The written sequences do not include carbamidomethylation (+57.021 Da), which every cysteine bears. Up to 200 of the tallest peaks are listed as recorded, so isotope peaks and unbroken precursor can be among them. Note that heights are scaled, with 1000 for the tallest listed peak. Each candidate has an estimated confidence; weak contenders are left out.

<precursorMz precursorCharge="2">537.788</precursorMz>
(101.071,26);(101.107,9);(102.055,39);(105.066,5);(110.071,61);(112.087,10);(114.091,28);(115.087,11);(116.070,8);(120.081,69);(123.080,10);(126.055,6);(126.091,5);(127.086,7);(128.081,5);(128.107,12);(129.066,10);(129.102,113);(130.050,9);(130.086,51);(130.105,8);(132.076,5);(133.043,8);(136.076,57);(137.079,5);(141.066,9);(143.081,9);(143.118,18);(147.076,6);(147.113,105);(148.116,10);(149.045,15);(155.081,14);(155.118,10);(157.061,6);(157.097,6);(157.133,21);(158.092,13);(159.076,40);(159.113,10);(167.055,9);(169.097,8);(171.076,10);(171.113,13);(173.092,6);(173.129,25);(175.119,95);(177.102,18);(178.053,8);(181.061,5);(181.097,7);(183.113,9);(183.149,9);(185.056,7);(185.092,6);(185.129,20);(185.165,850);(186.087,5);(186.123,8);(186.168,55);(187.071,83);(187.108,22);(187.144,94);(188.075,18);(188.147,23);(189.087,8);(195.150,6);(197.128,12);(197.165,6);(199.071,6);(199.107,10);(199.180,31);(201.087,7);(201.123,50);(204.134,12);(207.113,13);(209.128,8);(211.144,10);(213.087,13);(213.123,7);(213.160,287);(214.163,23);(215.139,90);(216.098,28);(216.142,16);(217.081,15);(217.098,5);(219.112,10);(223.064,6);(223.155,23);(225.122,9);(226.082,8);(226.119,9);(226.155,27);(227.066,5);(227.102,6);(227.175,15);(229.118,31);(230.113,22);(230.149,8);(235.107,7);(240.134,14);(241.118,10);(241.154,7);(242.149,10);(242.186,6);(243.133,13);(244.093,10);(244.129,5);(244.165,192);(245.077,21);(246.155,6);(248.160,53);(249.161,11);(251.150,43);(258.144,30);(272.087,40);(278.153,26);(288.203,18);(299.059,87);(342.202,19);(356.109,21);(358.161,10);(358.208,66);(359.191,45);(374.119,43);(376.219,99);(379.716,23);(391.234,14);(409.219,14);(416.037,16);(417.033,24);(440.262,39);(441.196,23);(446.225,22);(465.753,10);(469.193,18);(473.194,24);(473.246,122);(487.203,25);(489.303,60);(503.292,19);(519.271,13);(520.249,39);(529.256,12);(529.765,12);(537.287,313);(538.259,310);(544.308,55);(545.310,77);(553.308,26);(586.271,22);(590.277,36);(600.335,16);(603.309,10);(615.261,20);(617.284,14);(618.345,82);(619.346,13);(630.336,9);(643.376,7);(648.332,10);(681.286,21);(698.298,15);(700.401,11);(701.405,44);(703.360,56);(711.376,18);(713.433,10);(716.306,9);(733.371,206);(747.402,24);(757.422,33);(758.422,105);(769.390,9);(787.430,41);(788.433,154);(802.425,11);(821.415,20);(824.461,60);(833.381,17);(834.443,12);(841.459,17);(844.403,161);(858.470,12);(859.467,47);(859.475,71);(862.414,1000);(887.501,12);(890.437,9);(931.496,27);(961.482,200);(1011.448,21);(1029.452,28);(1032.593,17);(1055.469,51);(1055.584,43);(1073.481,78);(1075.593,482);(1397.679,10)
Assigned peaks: y1 (147.113); y2 (248.160); y3 (376.219); y4 (489.303); y5 (618.345); y6 (733.371); y7 (862.414); y8 (961.482); b2 (213.160); b3 (342.202); b5 (586.271); y1-18 (129.102); y1-17 (130.086); y2-18 (230.149); y3-18 (358.208); y3-17 (359.191); y5-18 (600.335); y7-18 (844.403); b2-18 (195.150); a2 (185.165); VE-28 internal (201.123); EI-28 internal (215.139); ED-28 internal (217.081); EI-18 internal (225.122); ED-18 internal (227.066); VE internal (229.118); QT internal (230.113); IQ internal (242.149); EI internal (243.133); ED internal (245.077); EDE-18 internal (356.109); DEI internal (358.161); EDE internal (374.119); EDEI internal (487.203); imm(Q) (101.071); imm(K) (101.107); imm(E) (102.055); y1-18 iso1 (130.105); y1 iso1 (148.116); a2 iso1 (186.168); b2 iso1 (214.163); EI-28 internal iso1 (216.142); y5 iso1 (619.346)
Assignment: LVEDEIQTK (confidence 99%)
PTMs: none
Theoretical neutral mass: 1073.5605 Da
Intensity explained: 46%
Backbone bonds with an ion: 8 of 8
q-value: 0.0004
Stretches of unproven order: none

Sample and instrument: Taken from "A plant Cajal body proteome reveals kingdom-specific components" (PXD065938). The sample was taken from Nicotiana benthamiana. Conditions of this sample: material: leaf nuclear fractions and isolated Cajal bodies; extract: fluorescence-activated sorted nuclei and particles, crosslink reversed; method: label-free, Orbitrap Exploris 480, top20 HCD; pooled peak list. The peptides come from proteins digested with trypsin. The software merged each recognised isotope cluster into one peak at charge 1.